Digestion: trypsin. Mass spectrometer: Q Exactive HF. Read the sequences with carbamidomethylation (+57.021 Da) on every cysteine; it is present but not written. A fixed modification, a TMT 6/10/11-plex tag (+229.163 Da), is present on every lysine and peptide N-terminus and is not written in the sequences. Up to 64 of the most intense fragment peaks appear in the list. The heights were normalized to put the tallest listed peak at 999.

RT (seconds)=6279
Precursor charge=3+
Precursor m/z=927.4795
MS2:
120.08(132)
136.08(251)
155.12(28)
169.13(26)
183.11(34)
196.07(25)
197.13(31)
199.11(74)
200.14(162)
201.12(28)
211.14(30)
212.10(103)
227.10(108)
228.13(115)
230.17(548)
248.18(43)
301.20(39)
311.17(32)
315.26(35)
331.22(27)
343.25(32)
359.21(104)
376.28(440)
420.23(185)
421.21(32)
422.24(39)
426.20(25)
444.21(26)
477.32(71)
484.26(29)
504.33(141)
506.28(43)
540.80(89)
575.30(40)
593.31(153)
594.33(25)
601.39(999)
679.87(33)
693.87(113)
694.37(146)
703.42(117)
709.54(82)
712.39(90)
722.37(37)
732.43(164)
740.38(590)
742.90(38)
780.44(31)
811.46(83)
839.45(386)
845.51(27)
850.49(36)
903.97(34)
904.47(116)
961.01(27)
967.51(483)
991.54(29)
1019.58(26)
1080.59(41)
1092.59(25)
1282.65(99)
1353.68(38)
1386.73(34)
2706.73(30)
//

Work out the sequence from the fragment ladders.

With a charge of 3+, the precursor at m/z 927.4795 amounts to 2779.417 Da as a neutral molecule.

y ladder from the C-terminus, baseline water + proton = 19.018:
y1 376.28: +357.26 = K(+229.16)
y2 504.33: +128.05 = Q
y3 601.39: +97.06 = P
y4 732.43: +131.04 = M
y5 845.51: +113.08 = L/I
y7 1019.58: +174.07 = a gap consistent with S + S
Spacing between the final y ion and MH+: 1760.84 = a gap (residues unknown)

Reading the b ions from the N-terminus, with a proton (1.007) as the start:
b1 359.21: +358.20 = E with the terminal +229.16
b2 506.28: +147.07 = F
b3 593.31: +87.03 = S
b4 740.38: +147.07 = F
b5 839.45: +99.07 = V
b6 967.51: +128.06 = Q
b7 1080.59: +113.08 = L/I
b9 1282.65: +202.06 = tentatively A + M, or D + S, order unknown
b10 1353.68: +71.03 = A

Between the cleavages of b 1353.68 and y 1019.58, by the precursor mass: 408.17 = a gap (residues unknown)

From these steps alone: EFSFVQL{202.06}A{408.17}{174.07}LMPQK. Mass does not tell L from I, so L stands for either.

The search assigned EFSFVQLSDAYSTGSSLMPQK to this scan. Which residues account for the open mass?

The gap of 202.06 is SD, calculated 202.059.
The gap of 408.17 is YSTG, calculated 408.164.
The gap of 174.07 is SS, calculated 174.064.
Whole peptide: calculated 2779.414 Da, measured 2779.417.

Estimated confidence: 99%
Assigned peaks:
* 120.08 = immonium F
* 136.08 = immonium Y
* 183.11 = int LS-H2O
* 200.14 = int VQ-CO
* 201.12 = int LS
* 228.13 = int VQ
* 230.17 = cleaved tag
* 301.20 = y3^2
* 331.22 = a1
* 359.21 = b1
* 376.28 = y1
* 444.21 = int QLSD
* 504.33 = y2
* 506.28 = b2
* 575.30 = b3-H2O
* 593.31 = b3
* 601.39 = y3
* 712.39 = a4
* 722.37 = b4-H2O
* 732.43 = y4
* 740.38 = b4
* 811.46 = a5
* 839.45 = b5
* 845.51 = y5
* 967.51 = b6
* 1019.58 = y7
* 1080.59 = b7
* 1282.65 = b9
* 1353.68 = b10